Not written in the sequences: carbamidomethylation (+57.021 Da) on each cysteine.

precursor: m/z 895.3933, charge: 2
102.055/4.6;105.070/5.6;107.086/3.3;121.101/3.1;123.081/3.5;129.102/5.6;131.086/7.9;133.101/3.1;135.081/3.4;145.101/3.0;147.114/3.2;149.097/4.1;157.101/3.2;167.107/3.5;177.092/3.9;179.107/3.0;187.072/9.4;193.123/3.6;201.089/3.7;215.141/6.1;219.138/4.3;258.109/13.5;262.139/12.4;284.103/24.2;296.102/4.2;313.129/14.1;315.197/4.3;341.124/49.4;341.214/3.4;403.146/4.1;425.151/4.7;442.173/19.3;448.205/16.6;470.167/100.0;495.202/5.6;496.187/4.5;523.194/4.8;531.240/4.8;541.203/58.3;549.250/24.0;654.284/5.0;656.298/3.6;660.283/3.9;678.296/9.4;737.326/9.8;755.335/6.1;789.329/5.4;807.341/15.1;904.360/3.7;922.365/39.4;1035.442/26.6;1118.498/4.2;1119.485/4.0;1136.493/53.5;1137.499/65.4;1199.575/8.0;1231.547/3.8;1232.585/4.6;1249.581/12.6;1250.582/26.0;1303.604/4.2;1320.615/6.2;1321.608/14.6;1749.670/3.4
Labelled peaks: y1 +K 147.114; y2 +D 262.139; y4 +GE 448.205; y5 +T 549.250; y6 +E 678.296; y7 +E 807.341; y8 +D 922.365; y9 +I 1035.442; y10 +T 1136.493; y11 +L 1249.581; y12 +A 1320.615; b2 +WN(-nh3) 284.103; b3 +G 341.124; b4 +E 470.167; b5 +A 541.203; b6 +L 654.284; b7 +T 755.335; y1-H2O 129.102; y5-H2O 531.240; y6-H2O 660.283; y7-H2O 789.329; y8-H2O 904.360; y10-H2O 1118.498; y12-NH3 1303.604; b5-H2O 523.194; b7-H2O 737.326; a3 313.129; a4 442.173; internal GE 187.072; internal EA 201.089; internal LT 215.141; internal GEA 258.109; internal TGED 403.146; immonium E 102.055; y10 isotope 1137.499
Match: WN(-nh3)GEALTIDEETGEDK - leaning

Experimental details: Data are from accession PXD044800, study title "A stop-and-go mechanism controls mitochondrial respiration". In terms of species, the sample is from Saccharomyces cerevisiae. Sample details: material: mitochondria. The digest was prepared with trypsin. Data were collected on Orbitrap Exploris 480.